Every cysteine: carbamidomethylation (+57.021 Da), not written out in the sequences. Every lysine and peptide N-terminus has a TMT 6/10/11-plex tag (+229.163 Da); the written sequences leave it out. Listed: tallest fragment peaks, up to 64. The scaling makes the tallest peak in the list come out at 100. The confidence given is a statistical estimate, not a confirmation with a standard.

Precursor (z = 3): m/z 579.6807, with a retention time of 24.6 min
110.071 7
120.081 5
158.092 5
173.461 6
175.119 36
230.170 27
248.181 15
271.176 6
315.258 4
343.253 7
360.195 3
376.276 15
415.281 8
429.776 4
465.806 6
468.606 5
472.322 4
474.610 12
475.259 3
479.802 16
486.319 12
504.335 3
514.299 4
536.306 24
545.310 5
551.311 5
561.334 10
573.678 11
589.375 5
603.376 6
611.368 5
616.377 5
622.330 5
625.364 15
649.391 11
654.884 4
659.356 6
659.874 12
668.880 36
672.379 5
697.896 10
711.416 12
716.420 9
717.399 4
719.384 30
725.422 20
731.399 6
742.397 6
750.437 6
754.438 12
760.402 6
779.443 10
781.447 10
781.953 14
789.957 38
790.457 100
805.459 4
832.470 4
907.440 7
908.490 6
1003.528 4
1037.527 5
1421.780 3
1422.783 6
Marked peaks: y1-NH3 (158.092); y1 (175.119); intact tag (230.170); y2-NH3 (271.176); a1 (315.258); b1 (343.253); b3++ (415.281); b4++ (479.802); b5++ (561.334); parent-H2O+++ (573.678); y5 (616.377); b6++ (625.364); b7-H2O++ (659.874); b7++ (668.880); y9++ (697.896); b8-H2O++ (716.420); b8++ (725.422); y6 (779.443); y7 (908.490); y8 (1037.527)
Possible peptides:
1. LKEEYQSLIR (secure, 99%)
PTMs: only the fixed ones; Elemental formula: C73[13C]8H135N17[15N]2O22; Error: -2.0 ppm; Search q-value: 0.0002; Taxon: Homo sapiens; Residues the ladder does not order: none
Likely interfering peptide: VSENTM(ox)LPFVSNR (3+), giving y4 (475.259); b3 (545.310); y5 (622.330); b4 (659.356); y6 (719.384); b5 (760.402); y7 (832.470); b6 (907.440)

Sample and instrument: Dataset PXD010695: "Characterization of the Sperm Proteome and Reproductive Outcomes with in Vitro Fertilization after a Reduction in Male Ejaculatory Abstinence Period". The sample comes from Homo sapiens. Sample details: material: sperm from semen; clinical group: normal. The digestion used trypsin. Instrument used: Orbitrap Fusion. Fragmentation used: HCD.